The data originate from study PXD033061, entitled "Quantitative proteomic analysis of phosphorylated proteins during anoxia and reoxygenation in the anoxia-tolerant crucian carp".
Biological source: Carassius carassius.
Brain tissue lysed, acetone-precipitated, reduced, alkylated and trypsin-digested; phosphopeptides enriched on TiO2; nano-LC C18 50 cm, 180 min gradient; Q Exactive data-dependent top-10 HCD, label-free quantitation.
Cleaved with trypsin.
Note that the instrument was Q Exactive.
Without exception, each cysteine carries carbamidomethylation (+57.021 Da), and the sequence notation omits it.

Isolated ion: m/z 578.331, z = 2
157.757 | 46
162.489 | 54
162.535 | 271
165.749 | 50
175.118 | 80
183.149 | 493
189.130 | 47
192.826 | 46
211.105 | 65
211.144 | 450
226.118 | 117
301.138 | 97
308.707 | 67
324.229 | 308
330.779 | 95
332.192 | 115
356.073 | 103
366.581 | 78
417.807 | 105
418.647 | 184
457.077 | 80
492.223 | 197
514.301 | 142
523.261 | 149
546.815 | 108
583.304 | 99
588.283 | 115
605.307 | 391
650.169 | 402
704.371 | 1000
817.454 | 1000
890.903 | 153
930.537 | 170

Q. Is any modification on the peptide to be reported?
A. The answer is no.

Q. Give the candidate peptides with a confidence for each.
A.
1. GAPLLVICQGK [very high, 99%]

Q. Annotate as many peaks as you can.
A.
PL-CO internal: 183.149
PL internal: 211.144
b3: 226.118
PLL internal: 324.229
y3: 332.192
y4: 492.223
y9++: 514.301
y5-NH3: 588.283
y5: 605.307
y6: 704.371
y7: 817.454
y8: 930.537

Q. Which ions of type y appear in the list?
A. y3, y4, y5, y6, y7, y8 and y9.